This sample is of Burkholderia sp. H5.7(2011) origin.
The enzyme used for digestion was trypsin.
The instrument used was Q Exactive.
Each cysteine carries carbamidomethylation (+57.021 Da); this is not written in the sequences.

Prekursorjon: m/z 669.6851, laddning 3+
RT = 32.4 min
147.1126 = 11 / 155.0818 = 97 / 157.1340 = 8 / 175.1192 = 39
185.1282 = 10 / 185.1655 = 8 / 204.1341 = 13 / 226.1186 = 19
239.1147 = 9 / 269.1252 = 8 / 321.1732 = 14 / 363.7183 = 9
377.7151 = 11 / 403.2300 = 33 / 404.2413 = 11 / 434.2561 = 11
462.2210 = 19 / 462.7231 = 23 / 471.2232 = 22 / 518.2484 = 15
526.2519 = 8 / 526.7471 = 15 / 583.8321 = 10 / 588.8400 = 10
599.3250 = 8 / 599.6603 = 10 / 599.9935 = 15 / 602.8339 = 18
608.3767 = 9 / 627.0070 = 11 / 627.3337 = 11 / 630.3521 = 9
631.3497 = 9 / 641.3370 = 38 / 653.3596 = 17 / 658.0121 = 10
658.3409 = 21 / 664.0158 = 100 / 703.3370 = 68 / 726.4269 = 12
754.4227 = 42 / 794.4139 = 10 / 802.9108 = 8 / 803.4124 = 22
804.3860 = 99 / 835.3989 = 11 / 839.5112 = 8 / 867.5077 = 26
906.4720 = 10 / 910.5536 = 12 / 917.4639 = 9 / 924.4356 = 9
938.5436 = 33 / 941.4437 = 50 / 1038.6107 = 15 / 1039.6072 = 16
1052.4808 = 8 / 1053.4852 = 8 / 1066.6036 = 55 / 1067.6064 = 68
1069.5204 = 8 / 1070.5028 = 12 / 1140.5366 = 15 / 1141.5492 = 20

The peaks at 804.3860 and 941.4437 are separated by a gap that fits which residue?
Here the gap is 137.0577, a match for histidine (H) with its residue mass of 137.0589.

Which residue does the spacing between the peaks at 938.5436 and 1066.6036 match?
A gap of 128.0600 fits glutamine (Q), residue mass 128.0586.

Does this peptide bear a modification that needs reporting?
No.

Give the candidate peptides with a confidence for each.
ERLNQLLAQHTGQDVER [high]

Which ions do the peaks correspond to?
{"664.0158": "p-NH3³⁺", "804.3860": "y7", "1067.6064": "b9 13C", "703.3370": "y6", "1066.6036": "b9", "941.4437": "y8", "754.4227": "b6", "175.1192": "y1", "641.3370": "b5", "938.5436": "b8", "403.2300": "y3", "867.5077": "b7", "471.2232": "y8²⁺", "1141.5492": "y10 13C", "462.2210": "y8-H2O²⁺", "1039.6072": "a9 13C", "1140.5366": "y10", "1038.6107": "a9", "526.7471": "y9-NH3²⁺", "321.1732": "b5²⁺", "726.4269": "a6", "910.5536": "a8", "377.7151": "b6²⁺", "434.2561": "b7²⁺", "185.1282": "internal-LA", "239.1147": "internal-HT", "839.5112": "a7", "526.2519": "y9-H2O²⁺", "802.9108": "b14²⁺", "1053.4852": "y9-NH3 13C", "1052.4808": "y9-NH3", "157.1340": "internal-LA-CO", "269.1252": "b2-NH3"}

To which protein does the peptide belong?
ATP-dependent Clp protease proteolytic subunit (clpP, A0A103ZNE4, Burkholderia cepacia), residues 171 to 187; number of other genes with the same peptide: 1.